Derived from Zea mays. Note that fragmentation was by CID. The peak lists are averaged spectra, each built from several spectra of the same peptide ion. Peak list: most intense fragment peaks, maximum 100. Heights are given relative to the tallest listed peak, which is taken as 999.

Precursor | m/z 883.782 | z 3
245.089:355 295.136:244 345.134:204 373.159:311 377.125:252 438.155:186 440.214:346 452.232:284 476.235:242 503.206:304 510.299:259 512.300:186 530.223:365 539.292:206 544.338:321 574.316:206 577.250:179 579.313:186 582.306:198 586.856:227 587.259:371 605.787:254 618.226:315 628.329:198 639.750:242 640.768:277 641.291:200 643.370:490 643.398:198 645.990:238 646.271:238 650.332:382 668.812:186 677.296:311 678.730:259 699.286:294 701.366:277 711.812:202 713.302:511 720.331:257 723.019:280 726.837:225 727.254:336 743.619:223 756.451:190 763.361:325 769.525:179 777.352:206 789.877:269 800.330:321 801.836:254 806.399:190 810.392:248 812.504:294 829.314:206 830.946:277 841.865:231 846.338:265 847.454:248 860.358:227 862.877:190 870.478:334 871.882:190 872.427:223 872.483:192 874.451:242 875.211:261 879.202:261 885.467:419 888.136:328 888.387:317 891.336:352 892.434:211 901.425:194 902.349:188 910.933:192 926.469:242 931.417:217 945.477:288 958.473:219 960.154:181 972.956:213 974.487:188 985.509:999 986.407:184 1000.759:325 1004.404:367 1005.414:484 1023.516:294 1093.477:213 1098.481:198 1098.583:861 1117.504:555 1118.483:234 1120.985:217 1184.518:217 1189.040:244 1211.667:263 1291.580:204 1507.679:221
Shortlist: {"TQDLESGC[Carbamidomethyl]LLYGTLLDDIGIDLPK": "fairly confident, 90%"}
Modifications: carbamidomethylation on C8
Elemental formula: C116H189N27O41S
Explained peaks: b_3 = 345.134 | b_5 = 587.259 | b_7-H2O = 713.302 | y_8 = 870.478 | b_8 = 891.336 | y_9 = 985.509 | b_9-H2O = 986.407 | b_9 = 1004.404 | y_19-NH3 2+ = 1023.516 | y_10 = 1098.583 | b_10 = 1117.504 | y_11 = 1211.667